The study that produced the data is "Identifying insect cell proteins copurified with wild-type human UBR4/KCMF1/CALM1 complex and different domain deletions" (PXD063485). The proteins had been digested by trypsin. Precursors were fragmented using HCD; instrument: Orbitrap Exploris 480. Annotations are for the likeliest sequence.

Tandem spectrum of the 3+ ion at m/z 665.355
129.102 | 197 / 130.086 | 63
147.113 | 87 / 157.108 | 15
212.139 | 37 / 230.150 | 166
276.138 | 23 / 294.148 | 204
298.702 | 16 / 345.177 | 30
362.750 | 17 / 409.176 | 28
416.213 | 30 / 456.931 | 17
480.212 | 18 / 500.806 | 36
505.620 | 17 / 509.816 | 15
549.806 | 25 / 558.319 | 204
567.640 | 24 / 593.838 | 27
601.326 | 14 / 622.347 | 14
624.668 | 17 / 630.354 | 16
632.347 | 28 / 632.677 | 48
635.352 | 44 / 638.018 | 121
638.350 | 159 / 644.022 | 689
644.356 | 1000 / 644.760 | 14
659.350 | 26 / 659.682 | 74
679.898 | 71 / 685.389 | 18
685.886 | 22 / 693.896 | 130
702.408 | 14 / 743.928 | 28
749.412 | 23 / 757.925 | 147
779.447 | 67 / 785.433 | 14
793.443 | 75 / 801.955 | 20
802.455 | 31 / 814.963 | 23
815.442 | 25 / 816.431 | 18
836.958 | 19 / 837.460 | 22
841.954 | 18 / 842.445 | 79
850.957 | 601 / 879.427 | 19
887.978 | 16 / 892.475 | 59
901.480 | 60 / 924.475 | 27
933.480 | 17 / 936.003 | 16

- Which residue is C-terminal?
  Lysine, K.

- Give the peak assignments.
  b11++ (644.356) | p-CH4SO+++ (644.022) | b15++ (850.957) | b9++ (558.319) | y2 (294.148) | y1-H2O (129.102) | y2-CH4SO (230.150) | b13++ (757.925) | b12++ (693.896) | y1 (147.113) | b15-NH3++ (842.445) | b14++ (793.443) | p-NH3+++ (659.682) | y1-NH3 (130.086) | b11-H2O++ (635.352) | b4-NH3++ (212.139) | b8++ (500.806) | y3-CH4SO (345.177) | y4-CH4SO (416.213) | y3 (409.176) | b16++ (924.475) | b10++ (593.838) | p-H2O+++ (659.350) | b9-NH3++ (549.806) | b13-NH3++ (749.412) | y2-H2O (276.138) | b12-NH3++ isotope (685.886) | y8 (879.427) | y4 (480.212) | b12-NH3++ (685.389) | b15-H2O++ (841.954) | b6++ (362.750) | b5++ (298.702)

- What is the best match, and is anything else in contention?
  RLIGRKFEDATVQADM[Oxidation]K
Conf.: 99%
Lower-ranked matches: none in contention

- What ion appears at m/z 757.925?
  The ion b13++ accounts for m/z 757.925: the first 13 residues (RLIGRKFEDATVQ), charge 2+.